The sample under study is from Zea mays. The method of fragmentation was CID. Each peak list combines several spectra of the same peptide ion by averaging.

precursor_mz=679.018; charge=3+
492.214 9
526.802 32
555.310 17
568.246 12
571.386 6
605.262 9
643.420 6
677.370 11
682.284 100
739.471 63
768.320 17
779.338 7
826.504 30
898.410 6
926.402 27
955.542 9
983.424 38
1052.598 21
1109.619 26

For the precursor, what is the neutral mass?
2034.032 Da, obtained as 3 × (m/z − 1.00728).

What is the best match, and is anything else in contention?
DHPFANPFGPESPALLGLR - secure

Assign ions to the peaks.
y5 571.39
y7 +PA 739.47
y8 +S 826.50
y9 +E 955.54
y10 +P 1052.60
y10(2+) 526.80
y11 +G 1109.62
y11(2+) 555.31
y13(2+) +PF 677.37
b5 568.25
b6 +N 682.28
b7 +P 779.34
b8 +F 926.40
b9 +G 983.42
b9(2+) 492.21
b11(2+) +PE 605.26
a8 898.41

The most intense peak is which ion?
The identity of the m/z 682.284 peak is b6: the first 6 residues (DHPFAN), charge 1+.

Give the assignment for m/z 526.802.
mz=526.802; ion=y10(2+); description=the last 10 residues (PESPALLGLR), charge 2+